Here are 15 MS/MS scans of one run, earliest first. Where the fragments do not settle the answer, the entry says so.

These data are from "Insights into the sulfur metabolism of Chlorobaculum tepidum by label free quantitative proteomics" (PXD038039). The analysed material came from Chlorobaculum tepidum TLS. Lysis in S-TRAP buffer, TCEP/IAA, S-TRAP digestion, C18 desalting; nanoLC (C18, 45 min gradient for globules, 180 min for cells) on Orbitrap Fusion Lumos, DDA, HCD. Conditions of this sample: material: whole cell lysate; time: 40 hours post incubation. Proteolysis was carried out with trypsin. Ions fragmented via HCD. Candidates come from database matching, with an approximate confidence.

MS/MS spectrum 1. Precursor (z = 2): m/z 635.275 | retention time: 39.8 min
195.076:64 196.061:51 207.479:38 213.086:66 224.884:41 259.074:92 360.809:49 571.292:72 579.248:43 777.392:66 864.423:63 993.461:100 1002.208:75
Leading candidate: EM(+15.99)ESGLM(+15.99)NAQK, very likely, 90%
Molecular formula: C49H84N14O21S2
Calculated monoisotopic mass: 1268.5377 Da
Intensity explained: 47%
Annotation: b2-CH4SO = 213.086 | b2-H2O = 259.074 | y7 = 777.392 | y8 = 864.423 | y9 = 993.461

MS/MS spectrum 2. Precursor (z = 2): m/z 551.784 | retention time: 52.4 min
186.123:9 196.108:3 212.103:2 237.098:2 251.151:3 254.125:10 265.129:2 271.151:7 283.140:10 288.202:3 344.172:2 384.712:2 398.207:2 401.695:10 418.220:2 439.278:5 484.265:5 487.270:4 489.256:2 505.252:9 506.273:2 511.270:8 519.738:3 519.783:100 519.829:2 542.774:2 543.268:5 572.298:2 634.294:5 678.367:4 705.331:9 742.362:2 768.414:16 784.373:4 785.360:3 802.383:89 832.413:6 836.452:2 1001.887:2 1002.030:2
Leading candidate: NRPVM(+15.99)AGWR, very likely, 90%
Molecular formula: C47H75N17O12S
Calculated monoisotopic mass: 1101.5502 Da
Intensity explained: 44%
Annotation: b2-NH3 = 254.125 | b2 = 271.151 | y2-NH3 = 344.172 | y3 = 418.220 | y4 = 489.256 | prec-CH4SO++ = 519.783 | prec-H2O++ = 542.774 | prec-NH3++ = 543.268 | y5-CH4SO = 572.298 | b7-CH4SO = 678.367 | b7 = 742.362 | y7-CH4SO = 768.414 | y7 = 832.413

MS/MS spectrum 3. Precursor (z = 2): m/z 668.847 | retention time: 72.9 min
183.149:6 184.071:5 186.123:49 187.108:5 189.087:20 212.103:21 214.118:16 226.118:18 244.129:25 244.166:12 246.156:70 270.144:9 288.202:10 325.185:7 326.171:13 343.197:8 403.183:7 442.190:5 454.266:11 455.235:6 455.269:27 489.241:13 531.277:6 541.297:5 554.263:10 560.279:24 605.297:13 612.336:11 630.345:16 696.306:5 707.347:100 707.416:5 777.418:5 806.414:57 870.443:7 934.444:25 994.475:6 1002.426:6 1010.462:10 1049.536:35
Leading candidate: TSVDKVFAAGDAR, near certain, 99%
Molecular formula: C57H93N17O20
Calculated monoisotopic mass: 1335.6783 Da
Intensity explained: 58%
Annotation: int SV = 187.108 | b2 = 189.087 | int DK = 244.129 | y2 = 246.156 | b3-H2O = 270.144 | int VDK = 343.197 | b4 = 403.183 | y5 = 489.241 | b5 = 531.277 | y6 = 560.279 | b6-H2O = 612.336 | b6 = 630.345 | y7 = 707.347 | b7 = 777.418 | y8 = 806.414 | y10 = 1049.536

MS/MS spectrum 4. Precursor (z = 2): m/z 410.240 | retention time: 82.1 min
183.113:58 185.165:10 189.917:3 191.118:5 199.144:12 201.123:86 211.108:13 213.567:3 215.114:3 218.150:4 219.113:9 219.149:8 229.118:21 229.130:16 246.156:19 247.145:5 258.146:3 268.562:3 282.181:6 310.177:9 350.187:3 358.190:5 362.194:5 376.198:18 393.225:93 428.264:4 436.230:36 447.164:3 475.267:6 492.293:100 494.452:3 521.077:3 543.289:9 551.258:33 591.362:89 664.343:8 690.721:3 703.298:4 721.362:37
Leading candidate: EVVVFAR, near certain, 99%
Molecular formula: C38H62N10O10
Calculated monoisotopic mass: 818.4650 Da
Intensity explained: 67%
Annotation: int FA-CO = 191.118 | int VV = 199.144 | a2 = 201.123 | b2-H2O = 211.108 | int FA = 219.113 | int VF-CO = 219.149 | b2 = 229.118 | y2-NH3 = 229.130 | y2 = 246.156 | int VF = 247.145 | b3-H2O = 310.177 | y3-NH3 = 376.198 | y3 = 393.225 | y4-NH3 = 475.267 | y4 = 492.293 | y5 = 591.362

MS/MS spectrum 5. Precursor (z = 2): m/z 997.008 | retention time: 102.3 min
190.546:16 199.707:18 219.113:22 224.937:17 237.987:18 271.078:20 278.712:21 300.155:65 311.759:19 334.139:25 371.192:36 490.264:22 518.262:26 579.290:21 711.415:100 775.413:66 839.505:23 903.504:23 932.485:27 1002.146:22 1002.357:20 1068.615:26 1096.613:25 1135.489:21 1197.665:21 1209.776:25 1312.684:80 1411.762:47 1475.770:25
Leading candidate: ALDAFVDETQKPVTGM(+15.99)VR, very likely, 90%
Molecular formula: C86H141N23O29S
Calculated monoisotopic mass: 1991.9986 Da
Intensity explained: 65%
Annotation: b3 = 300.155 | int DAF = 334.139 | b4 = 371.192 | a5 = 490.264 | b5 = 518.262 | y5 = 579.290 | y7-CH4SO = 711.415 | y7 = 775.413 | y8-CH4SO = 839.505 | y8 = 903.504 | y10-CH4SO = 1068.615 | y11-CH4SO = 1197.665 | y12-CH4SO = 1312.684 | y13-CH4SO = 1411.762

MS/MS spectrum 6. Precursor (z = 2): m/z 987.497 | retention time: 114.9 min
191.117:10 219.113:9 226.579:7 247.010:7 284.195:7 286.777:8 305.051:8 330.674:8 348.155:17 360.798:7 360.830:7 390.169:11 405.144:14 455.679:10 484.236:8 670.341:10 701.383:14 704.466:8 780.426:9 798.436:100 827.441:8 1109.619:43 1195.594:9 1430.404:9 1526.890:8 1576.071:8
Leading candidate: FAEIM(+15.99)EQPLTPPSGIAEK, very likely, 90%
Molecular formula: C88H140N20O29S
Calculated monoisotopic mass: 1972.9816 Da
Intensity explained: 62%
Annotation: a2 = 191.117 | b2 = 219.113 | b3 = 348.155 | int EIM(+15.99) = 390.169 | int M(+15.99)EQ = 405.144 | y7 = 701.383 | y8-H2O = 780.426 | y8 = 798.436 | y11 = 1109.619

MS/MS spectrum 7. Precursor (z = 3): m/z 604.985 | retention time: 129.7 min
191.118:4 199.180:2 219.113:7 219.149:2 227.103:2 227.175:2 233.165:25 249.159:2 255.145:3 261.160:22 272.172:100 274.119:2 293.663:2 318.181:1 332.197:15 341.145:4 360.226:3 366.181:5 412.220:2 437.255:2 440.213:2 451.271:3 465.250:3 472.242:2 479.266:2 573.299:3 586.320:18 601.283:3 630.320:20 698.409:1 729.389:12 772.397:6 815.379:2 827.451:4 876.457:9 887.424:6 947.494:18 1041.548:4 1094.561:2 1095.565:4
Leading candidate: LLKDLDEVDWPENVK, very likely, 90%
Molecular formula: C82H129N19O27
Calculated monoisotopic mass: 1811.9305 Da
Intensity explained: 15%
Annotation: a2 = 199.180 | b2 = 227.175 | y5++ = 293.663 | y3 = 360.226 | y4-NH3 = 472.242 | y5 = 586.320 | b6 = 698.409 | y6 = 772.397 | b7 = 827.451 | y7 = 887.424 | b9 = 1041.548
Probable second peptide in the scan: IFAFVGSVDPR/2 at m/z 604.33, with b2 = 261.160 | y2 = 272.172 | b3 = 332.197 | b4 = 479.266 | y5 = 573.299 | y6 = 630.320 | y7 = 729.389 | y8 = 876.457 | y9 = 947.494 | y10 = 1094.561

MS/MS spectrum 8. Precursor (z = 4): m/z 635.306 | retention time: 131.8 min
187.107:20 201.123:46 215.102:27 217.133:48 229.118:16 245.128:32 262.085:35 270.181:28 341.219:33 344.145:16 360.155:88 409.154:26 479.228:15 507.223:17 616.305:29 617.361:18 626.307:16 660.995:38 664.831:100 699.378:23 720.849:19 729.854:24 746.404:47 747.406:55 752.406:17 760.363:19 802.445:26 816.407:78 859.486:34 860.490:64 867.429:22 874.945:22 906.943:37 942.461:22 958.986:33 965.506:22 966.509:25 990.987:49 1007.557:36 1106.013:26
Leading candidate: VDLDDPASYEVLRDEIM(+15.99)REEK, very likely, 90%
Molecular formula: C107H172N28O41S
Calculated monoisotopic mass: 2537.1955 Da
Intensity explained: 20%
Annotation: a2 = 187.107 | b2 = 215.102 | y16+++ = 660.995 | y14-CH4SO++ = 874.945 | y14++ = 906.943 | y15++ = 942.461 | y16-CH4SO++ = 958.986 | y16++ = 990.987 | y18++ = 1106.013
Probable second peptide in the scan: M(+15.99)NFIESELLR/2 at m/z 634.32, with b2 = 262.085 | b3 = 409.154 | y5 = 617.361 | y6 = 746.404 | y7 = 859.486

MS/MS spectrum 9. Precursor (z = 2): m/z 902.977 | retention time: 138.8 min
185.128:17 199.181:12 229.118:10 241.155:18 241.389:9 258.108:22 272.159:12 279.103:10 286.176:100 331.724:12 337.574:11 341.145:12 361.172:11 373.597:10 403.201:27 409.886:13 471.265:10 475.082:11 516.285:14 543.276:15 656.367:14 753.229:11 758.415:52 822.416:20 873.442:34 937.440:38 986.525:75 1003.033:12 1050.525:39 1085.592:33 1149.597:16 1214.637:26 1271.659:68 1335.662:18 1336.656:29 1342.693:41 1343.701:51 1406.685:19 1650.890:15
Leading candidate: TALLAGEVIDTSVM(+15.99)NVR, very likely, 90%
Molecular formula: C76H133N21O27S
Calculated monoisotopic mass: 1803.9400 Da
Intensity explained: 73%
Annotation: int AGE = 258.108 | b3 = 286.176 | y4-CH4SO = 471.265 | b7 = 656.367 | y7-CH4SO = 758.415 | y7 = 822.416 | y8-CH4SO = 873.442 | y8 = 937.440 | y9-CH4SO = 986.525 | y9 = 1050.525 | y10-CH4SO = 1085.592 | y10 = 1149.597 | y11-CH4SO = 1214.637 | y12-CH4SO = 1271.659 | y12 = 1335.662 | y12 isotope = 1336.656 | y13-CH4SO = 1342.693 | y13-CH4SO isotope = 1343.701 | y13 = 1406.685

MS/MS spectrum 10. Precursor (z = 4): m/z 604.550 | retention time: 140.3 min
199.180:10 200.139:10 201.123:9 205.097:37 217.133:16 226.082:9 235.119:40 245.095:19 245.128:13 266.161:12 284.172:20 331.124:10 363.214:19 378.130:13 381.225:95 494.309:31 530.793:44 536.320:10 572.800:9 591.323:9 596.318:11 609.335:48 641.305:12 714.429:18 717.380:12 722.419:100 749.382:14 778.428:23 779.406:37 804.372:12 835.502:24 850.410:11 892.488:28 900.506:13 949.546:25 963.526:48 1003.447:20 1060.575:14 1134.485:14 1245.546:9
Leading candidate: GFMTTVHAYTNDQNILDLPHK, very likely, 90%
Molecular formula: C107H163N29O33S
Calculated monoisotopic mass: 2414.1689 Da
Intensity explained: 58%
Annotation: int TV = 201.123 | b2 = 205.097 | int PH = 235.119 | y2-H2O = 266.161 | y2 = 284.172 | int TND = 331.124 | y3-H2O = 363.214 | y3 = 381.225 | y4 = 494.309 | y9-NH3++ = 530.793 | y5-H2O = 591.323 | y5 = 609.335 | y6 = 722.419 | y7 = 835.502 | y8 = 949.546 | y9-NH3 = 1060.575

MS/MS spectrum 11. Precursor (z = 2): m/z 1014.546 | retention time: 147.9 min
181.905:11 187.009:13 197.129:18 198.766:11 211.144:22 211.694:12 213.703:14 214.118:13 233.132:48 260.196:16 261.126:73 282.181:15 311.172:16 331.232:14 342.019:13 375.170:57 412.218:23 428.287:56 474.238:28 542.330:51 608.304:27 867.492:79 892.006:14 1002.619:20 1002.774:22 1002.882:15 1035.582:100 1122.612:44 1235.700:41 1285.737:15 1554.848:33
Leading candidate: M(+15.99)LNVGYVLSPAPIDNPALK, near certain, 99%
Molecular formula: C92H150N22O27S
Calculated monoisotopic mass: 2027.0761 Da
Intensity explained: 80%
Annotation: b2-CH4SO = 197.129 | int PI = 211.144 | int NV = 214.118 | a2 = 233.132 | y2 = 260.196 | b2 = 261.126 | int API = 282.181 | b3-CH4SO = 311.172 | y3 = 331.232 | b3 = 375.170 | y4 = 428.287 | b4 = 474.238 | y5 = 542.330 | int PAPIDN = 608.304 | y8 = 867.492 | y10 = 1035.582 | y11 = 1122.612 | y12 = 1235.700 | y15 = 1554.848

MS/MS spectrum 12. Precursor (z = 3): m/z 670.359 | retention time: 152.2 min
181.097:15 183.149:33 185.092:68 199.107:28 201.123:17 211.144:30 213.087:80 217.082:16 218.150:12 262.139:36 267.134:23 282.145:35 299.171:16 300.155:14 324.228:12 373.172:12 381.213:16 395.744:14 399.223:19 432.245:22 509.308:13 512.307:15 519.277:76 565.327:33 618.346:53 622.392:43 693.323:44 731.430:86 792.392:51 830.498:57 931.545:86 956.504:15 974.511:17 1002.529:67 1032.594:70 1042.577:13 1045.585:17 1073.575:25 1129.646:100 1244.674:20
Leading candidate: (-17.03)-QAVP(+15.99)LLVSEAPIVGTGMEAK, very likely, 85%
Molecular formula: C89H149N21O29S
Calculated monoisotopic mass: 2008.0551 Da
Intensity explained: 18%
Annotation: y2-NH3 = 201.123 | y2 = 218.150 | b3 = 282.145 | y7 = 693.323 | y8 = 792.392 | y10 = 1002.529 | y11 = 1073.575

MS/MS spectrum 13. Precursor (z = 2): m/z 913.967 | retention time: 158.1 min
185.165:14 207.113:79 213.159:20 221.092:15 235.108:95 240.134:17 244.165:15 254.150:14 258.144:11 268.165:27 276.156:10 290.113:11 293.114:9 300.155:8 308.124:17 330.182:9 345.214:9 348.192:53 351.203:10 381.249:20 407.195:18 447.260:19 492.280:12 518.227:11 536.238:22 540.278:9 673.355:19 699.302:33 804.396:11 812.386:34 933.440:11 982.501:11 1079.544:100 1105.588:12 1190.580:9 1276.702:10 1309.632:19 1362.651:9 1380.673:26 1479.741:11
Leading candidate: SFIVATEPGILYEMEK, near certain, 99%
Molecular formula: C84H131N17O26S
Calculated monoisotopic mass: 1825.9172 Da
Intensity explained: 79%
Annotation: int IV-CO = 185.165 | a2 = 207.113 | int IV = 213.159 | b2 = 235.108 | y2-H2O = 258.144 | int PGI = 268.165 | y2 = 276.156 | int YE = 293.114 | b3-H2O = 330.182 | b3 = 348.192 | int PGIL = 381.249 | y3 = 407.195 | b4 = 447.260 | y4-H2O = 518.227 | y4 = 536.238 | y9++ = 540.278 | int PGILYE = 673.355 | y5 = 699.302 | y6 = 812.386 | y9 = 1079.544 | y10-H2O = 1190.580 | y11 = 1309.632 | y12-H2O = 1362.651 | y12 = 1380.673 | y13 = 1479.741

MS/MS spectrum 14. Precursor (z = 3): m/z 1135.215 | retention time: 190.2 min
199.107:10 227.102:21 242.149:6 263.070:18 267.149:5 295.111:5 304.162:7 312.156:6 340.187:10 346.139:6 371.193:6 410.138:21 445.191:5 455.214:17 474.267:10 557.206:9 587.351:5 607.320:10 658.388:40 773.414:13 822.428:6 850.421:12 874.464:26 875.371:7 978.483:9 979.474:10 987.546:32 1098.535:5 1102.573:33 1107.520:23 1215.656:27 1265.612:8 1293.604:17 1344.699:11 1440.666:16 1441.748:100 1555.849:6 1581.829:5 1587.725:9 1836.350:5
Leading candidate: LQEVHGWQEWFFM(+15.99)DLPELDITDALAVER, near certain, 99%
Molecular formula: C156H227N37O47S
Calculated monoisotopic mass: 3402.6231 Da
Intensity explained: 91%
Annotation: int PE-CO = 199.107 | int PE = 227.102 | b2 = 242.149 | int M(+15.99)D = 263.070 | int FM(+15.99) = 295.111 | y2 = 304.162 | int LPE = 340.187 | b3 = 371.193 | int FM(+15.99)D = 410.138 | int DITD = 445.191 | int DLPE = 455.214 | y4 = 474.267 | int FFM(+15.99)D = 557.206 | y5 = 587.351 | b5 = 607.320 | y6 = 658.388 | y7 = 773.414 | a7 = 822.428 | b7 = 850.421 | y8 = 874.464 | b8 = 978.483 | y9 = 987.546 | y10 = 1102.573 | b9 = 1107.520 | y11 = 1215.656 | a10 = 1265.612 | b10 = 1293.604 | y12 = 1344.699 | b11 = 1440.666 | y13 = 1441.748 | b12 = 1587.725

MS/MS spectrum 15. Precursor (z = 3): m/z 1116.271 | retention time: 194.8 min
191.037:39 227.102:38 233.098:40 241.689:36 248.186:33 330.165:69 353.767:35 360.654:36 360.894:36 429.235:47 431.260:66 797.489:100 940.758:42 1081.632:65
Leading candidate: TIDVLIDTAPEGLSEQIEEIVVNAPGVIGINK, toss-up, 60%
Annotation: int PE = 227.102 | b3 = 330.165 | b4 = 429.235 | y4 = 431.260 | y8 = 797.489 | y11 = 1081.632